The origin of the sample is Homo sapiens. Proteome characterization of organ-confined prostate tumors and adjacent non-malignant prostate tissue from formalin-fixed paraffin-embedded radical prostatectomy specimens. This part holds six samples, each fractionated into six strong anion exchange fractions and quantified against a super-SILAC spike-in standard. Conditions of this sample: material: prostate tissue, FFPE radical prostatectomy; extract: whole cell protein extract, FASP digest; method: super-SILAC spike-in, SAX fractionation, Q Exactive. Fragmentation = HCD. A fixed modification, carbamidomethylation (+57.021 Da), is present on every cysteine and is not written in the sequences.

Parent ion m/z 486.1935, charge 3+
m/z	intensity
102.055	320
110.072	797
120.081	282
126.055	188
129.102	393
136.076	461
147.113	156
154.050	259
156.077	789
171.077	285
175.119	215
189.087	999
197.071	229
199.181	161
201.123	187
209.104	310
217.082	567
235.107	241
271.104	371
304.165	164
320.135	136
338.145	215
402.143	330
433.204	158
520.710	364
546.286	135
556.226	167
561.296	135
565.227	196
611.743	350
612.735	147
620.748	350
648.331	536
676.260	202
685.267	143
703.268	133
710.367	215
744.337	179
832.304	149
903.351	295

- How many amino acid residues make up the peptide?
  Its length is 13 residues.

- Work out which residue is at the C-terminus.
  H, histidine.

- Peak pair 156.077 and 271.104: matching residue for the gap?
  The interval measures 115.027 and matches aspartate (D), residue mass 115.027.

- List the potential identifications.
  SEEAHAEDSVMDH
How sure: 99%

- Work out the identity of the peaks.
  102.055 is E immonium | 110.072 is H immonium | 156.077 is y1 | 189.087 is a2 | 209.104 is internal AH | 217.082 is b2 | 271.104 is y2 | 320.135 is internal EAH-H2O | 338.145 is internal EAH | 402.143 is y3 | 520.710 is y9++ | 556.226 is y10++ | 611.743 is y11-H2O++ | 620.748 is y11++ | 676.260 is y12-H2O++ | 685.267 is y12++ | 703.268 is y6 | 903.351 is y8

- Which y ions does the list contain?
  y1, y2, y3, y6, y8, y9, y10, y11 and y12.

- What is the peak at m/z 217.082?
  You are looking at b2 at m/z 217.082, which corresponds to the first 2 residues (SE), charge 1+.